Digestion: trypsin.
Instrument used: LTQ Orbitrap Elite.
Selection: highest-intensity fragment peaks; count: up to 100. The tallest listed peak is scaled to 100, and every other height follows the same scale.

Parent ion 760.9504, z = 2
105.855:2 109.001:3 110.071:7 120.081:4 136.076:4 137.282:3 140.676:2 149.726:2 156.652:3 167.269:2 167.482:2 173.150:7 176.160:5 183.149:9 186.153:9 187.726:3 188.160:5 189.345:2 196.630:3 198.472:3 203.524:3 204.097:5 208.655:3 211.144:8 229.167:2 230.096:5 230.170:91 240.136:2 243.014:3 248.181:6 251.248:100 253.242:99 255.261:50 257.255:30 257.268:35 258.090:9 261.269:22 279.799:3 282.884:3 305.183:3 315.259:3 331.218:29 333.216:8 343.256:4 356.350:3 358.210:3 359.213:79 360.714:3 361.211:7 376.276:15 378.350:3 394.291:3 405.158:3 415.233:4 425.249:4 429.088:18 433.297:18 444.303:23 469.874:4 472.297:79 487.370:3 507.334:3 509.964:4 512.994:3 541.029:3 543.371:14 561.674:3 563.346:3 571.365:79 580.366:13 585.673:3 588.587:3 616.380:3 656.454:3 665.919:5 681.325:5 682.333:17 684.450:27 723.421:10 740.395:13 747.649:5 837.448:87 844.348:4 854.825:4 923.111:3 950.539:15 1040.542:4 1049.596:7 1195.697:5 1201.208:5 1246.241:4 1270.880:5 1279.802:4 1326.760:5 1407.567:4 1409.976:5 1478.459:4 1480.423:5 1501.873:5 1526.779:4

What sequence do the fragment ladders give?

For the precursor at m/z 760.9504 in charge state 2+, the neutral mass is 1519.886 Da.

y series, C-terminal residue first, counted from water plus a proton (19.018):
y1 376.276: +357.258 = K(+229.16)
y2 433.297: +57.021 = G
y3 580.366: +147.069 = F
y4 740.395: +160.029 = C(+57.02)
y5 837.448: +97.053 = P
y6 950.539: +113.091 = L/I
y7 1049.596: +99.057 = V
Gap between the last y ion and the whole peptide (MH+): 471.30 = a gap that may be E + L/I, after taking off the terminal +229.16 (this step gives no order)

The b ions, taken from the N-terminus, build up from a proton (1.007):
b1 359.213: +358.206 = E with the terminal +229.16
b2 472.297: +113.084 = L/I
b3 571.365: +99.068 = V
b4 684.450: +113.085 = L/I

Peptide matched to the spectrum: (tmt)-EIVLPC(cam)FGK(tmt), computed mass 1519.884 Da. These steps cannot tell L from I.

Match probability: 99%
Annotation: y1 376.276; y2 433.297; y3 580.366; y4 740.395; y5 837.448; y6 950.539; y7 1049.596; b1 359.213; b2 472.297; b3 571.365; b4 684.450; a1 331.218; a2 444.303; a3 543.371; a4 656.454; internal PC(cam)F 405.158; F immonium 120.081; tag ion 230.170